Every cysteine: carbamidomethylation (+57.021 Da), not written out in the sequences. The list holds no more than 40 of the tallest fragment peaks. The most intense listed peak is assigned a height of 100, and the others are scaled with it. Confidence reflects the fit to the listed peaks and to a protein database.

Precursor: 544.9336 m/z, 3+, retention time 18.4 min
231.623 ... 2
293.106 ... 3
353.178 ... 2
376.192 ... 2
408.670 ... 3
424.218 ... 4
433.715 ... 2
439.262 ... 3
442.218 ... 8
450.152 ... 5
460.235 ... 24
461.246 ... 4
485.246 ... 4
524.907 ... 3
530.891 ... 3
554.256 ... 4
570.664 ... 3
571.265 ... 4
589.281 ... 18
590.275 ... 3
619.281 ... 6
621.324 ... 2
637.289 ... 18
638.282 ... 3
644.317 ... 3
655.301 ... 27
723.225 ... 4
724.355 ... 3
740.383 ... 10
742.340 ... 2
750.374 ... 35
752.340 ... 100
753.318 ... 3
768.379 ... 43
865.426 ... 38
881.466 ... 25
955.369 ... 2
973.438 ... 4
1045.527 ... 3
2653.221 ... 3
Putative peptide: SLEHSTIIYEPSEK
Confidence: 90%
Next best: none close
Mods: none; Theoretical neutral mass: 1631.8043 Da; Error: -15.5 ppm; Protein: WD40 repeat-like protein (PDIGIT_LOCUS9979, A0A9W4XMC2); Protein positions: 556-569; Organism: Periconia digitata; Precursor neutral mass: 1631.779 Da; Order not fixed by the main ion series: S1-S5, P11-K14
Peak labels:
- 424.218: y7-18^2
- 460.235: y4
- 554.256: b5
- 571.265: y5-18
- 589.281: y5
- 637.289: b6-18
- 655.301: b6
- 750.374: b7-18
- 752.340: y6
- 768.379: b7
- 865.426: y7
- 881.466: b8

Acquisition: Sampled organism(s): Periconia digitata. The sample: strain: Y3 (CNCM I-4278); material: mycelium. Enzymatic digestion was performed using trypsin. Acquisition was done on timsTOF Pro.